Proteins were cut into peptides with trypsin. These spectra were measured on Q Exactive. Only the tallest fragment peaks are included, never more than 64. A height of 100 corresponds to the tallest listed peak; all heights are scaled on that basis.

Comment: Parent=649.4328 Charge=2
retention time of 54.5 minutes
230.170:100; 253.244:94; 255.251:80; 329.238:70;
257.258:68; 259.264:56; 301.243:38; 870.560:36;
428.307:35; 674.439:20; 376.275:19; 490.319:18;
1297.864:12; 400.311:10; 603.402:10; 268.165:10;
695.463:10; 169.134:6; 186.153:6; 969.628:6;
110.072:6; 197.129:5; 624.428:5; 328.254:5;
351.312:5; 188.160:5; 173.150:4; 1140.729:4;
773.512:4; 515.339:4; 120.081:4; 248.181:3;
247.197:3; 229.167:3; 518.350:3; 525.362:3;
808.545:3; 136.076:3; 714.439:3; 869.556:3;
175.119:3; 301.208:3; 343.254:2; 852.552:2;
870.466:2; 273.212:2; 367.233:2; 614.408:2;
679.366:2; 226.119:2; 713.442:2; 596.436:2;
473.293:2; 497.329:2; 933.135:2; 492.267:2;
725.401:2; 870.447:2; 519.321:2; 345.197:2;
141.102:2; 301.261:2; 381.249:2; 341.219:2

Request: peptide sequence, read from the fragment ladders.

Precursor at m/z 649.4328 and 2+, hence neutral mass 1296.851 Da.

y fragments, read from the C-terminus, starting with one water and one proton (19.018):
y1 376.275: +357.257 = K(+229.16)
y2 490.319: +114.044 = N
y3 603.402: +113.083 = L/I
y4 674.439: +71.037 = A
y5 773.512: +99.073 = V
y6 870.560: +97.048 = P
y7 969.628: +99.068 = V
Last y ion to whole peptide (MH+): 328.23 = V with the terminal +229.16

b series from the N-terminal end, starting value H+ (1.007):
b1 329.238: +328.231 = V with the terminal +229.16
b2 428.307: +99.069 = V
b3 525.362: +97.055 = P
b4 624.428: +99.066 = V
b5 695.463: +71.035 = A
b6 808.545: +113.082 = L/I
The whole peptide (MH+ - H2O) lies 471.30 above the last b ion, matching a gap that may be K(+229.16) + N (this step gives no order)

(tmt)-VVPVALNK(tmt), calculated mass 1296.854 Da, is the peptide that was matched. These steps cannot tell L from I.

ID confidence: 99%
Fragment annotation: 230.170 -> cleaved tag | 268.165 -> int PVA | 301.243 -> a1 | 329.238 -> b1 | 367.233 -> int VPVA | 376.275 -> y1 | 381.249 -> int PVAL | 400.311 -> a2 | 428.307 -> b2 | 473.293 -> y2-NH3 | 490.319 -> y2 | 525.362 -> b3 | 596.436 -> a4 | 603.402 -> y3 | 624.428 -> b4 | 674.439 -> y4 | 695.463 -> b5 | 773.512 -> y5 | 808.545 -> b6 | 870.560 -> y6 | 969.628 -> y7 | 1297.864 -> prec